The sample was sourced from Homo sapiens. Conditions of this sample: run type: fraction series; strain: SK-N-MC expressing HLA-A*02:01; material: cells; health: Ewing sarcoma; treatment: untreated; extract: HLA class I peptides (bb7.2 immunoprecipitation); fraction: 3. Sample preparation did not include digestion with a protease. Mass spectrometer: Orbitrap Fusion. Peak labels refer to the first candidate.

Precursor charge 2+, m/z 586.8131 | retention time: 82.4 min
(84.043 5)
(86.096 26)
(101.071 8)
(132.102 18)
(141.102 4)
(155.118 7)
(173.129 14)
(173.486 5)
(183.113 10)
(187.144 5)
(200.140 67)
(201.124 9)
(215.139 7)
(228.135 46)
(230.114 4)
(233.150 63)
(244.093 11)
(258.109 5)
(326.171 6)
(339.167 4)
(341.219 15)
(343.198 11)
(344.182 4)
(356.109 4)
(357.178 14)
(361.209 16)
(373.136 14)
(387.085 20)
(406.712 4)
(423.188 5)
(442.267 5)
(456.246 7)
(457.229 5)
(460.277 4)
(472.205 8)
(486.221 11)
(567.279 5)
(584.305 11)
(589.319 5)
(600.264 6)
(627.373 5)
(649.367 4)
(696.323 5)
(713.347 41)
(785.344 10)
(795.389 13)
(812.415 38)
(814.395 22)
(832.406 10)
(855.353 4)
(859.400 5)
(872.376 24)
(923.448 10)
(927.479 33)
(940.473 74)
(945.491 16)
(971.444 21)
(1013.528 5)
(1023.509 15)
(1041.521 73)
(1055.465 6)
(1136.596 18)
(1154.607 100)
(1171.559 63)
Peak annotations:
86.10	immonium L/I
101.07	immonium Q
132.10	y(1)
200.14	a(2)
215.14	y(2)-H2O
228.14	b(2)
230.11	internal-QT
233.15	y(2)
244.09	internal-DQ
258.11	internal-QE
341.22	b(3)
343.20	y(3)-H2O
344.18	y(3)-NH3
357.18	internal-IDQ
361.21	y(3)
373.14	internal-DQE
442.27	y(4)-H2O
456.25	b(4)
460.28	y(4)
472.21	internal-DQEV
486.22	internal-IDQE
567.28	b(5)-NH3
584.31	b(5)
589.32	y(5)
696.32	b(6)-NH3
713.35	b(6)
795.39	b(7)-NH3
812.42	b(7)
814.40	y(7)-H2O
832.41	y(7)
923.45	b(8)-NH3
927.48	y(8)-H2O
940.47	b(8)
945.49	y(8)
1013.53	a(9)
1023.51	b(9)-H2O
1041.52	b(9)
Candidate: NIIDQEVQTL
P(correct): 0.99
Molecular formula: C50H85N13O19
Precursor mass error: +2.7 ppm
Explained intensity: 66%
Cleavages seen: 8 of 9
Protein match: ATP-binding cassette sub-family E member 1 (ABCE1, P61221)
Residues: 453-462
Taxon: Homo sapiens
Measured neutral mass: 1171.612 Da
Residues the ladder does not order: N1-I2